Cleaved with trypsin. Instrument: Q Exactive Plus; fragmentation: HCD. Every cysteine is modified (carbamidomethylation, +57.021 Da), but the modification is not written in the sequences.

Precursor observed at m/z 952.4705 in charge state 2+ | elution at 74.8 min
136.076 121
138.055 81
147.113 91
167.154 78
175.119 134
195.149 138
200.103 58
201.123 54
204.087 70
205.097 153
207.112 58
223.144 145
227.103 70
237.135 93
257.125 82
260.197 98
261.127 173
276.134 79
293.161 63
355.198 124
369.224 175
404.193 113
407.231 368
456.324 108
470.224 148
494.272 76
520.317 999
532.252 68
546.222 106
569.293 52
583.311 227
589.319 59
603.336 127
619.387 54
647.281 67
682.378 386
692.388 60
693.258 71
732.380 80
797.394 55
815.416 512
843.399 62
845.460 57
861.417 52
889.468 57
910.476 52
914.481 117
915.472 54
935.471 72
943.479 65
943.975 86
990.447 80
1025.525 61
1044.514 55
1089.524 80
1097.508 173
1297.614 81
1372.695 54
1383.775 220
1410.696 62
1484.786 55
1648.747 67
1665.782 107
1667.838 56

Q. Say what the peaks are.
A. b2 (205.097) | int GAQ (257.125) | b3 (276.134) | int PEK (355.198) | b4 (404.193) | int PEKD (470.224) | b5 (532.252) | int PEKDL (583.311) | y5 (589.319) | b6 (647.281) | int PEKDLV (682.378) | y7 (815.416) | b8-H2O (843.399) | b8 (861.417) | y8 (914.481) | b9 (990.447) | y9-H2O (1025.525) | b10 (1089.524) | b12-H2O (1297.614) | y12 (1372.695)

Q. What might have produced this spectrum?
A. FGAQQDTIEVPEKDLVD
Confidence: very strong
Other possibilities: none

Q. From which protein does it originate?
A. DNA replication licensing factor MCM2 (MCM2, P49736), residues 851 to 867.

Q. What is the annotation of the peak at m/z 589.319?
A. The m/z 589.319 peak is y5, meaning the last 5 residues (KDLVD), charge 1+.

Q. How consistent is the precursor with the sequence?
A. A theoretical m/z of 952.4678 puts the error at +2.8 ppm.